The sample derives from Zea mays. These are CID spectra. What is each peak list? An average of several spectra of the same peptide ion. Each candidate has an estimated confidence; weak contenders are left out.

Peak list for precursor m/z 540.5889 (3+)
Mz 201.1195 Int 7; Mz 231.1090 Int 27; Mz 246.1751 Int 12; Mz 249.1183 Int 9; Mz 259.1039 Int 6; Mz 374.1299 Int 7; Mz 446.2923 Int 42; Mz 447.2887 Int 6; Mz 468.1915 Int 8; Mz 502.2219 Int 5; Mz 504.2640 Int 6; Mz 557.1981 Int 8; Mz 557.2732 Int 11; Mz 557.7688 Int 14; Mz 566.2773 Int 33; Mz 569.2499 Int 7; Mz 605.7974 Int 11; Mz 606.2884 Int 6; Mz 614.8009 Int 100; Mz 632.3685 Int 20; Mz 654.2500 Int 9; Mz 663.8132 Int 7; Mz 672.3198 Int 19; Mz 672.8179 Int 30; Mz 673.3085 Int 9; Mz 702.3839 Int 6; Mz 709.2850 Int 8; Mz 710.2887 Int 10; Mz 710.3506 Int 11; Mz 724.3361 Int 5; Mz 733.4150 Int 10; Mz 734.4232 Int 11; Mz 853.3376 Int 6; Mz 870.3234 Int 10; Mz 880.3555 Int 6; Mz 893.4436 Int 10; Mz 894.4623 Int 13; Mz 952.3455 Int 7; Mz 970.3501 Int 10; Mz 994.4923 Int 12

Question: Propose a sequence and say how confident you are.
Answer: EFDPHTC(cam)TWSIVK [0.99]

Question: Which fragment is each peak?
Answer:
internal-SI: 201.1195
y2: 246.1751
a2: 249.1183
b2-H2O: 259.1039
b3-H2O: 374.1299
y4: 446.2923
y4 isotope: 447.2887
y9-H2O(2+): 557.2732
y9-NH3(2+): 557.7688
y9(2+): 566.2773
y10-H2O(2+): 605.7974
y10-NH3(2+): 606.2884
y10(2+): 614.8009
y5: 632.3685
y11(2+): 672.3198
y11(2+) isotope: 672.8179
y11(2+) 2nd isotope: 673.3085
b6-H2O: 709.2850
y6: 733.4150
y7: 893.4436
b8-H2O: 970.3501
y8: 994.4923

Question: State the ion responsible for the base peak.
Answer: It is y10(2+) at m/z 614.8009: the last 10 residues (PHTCTWSIVK), charge 2+.

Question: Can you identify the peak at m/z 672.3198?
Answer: m/z 672.3198 is assigned as y11(2+), that is, the last 11 residues (DPHTCTWSIVK), charge 2+.

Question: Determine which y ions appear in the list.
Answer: y2, y4, y5, y6, y7, y8, y9, y10 and y11.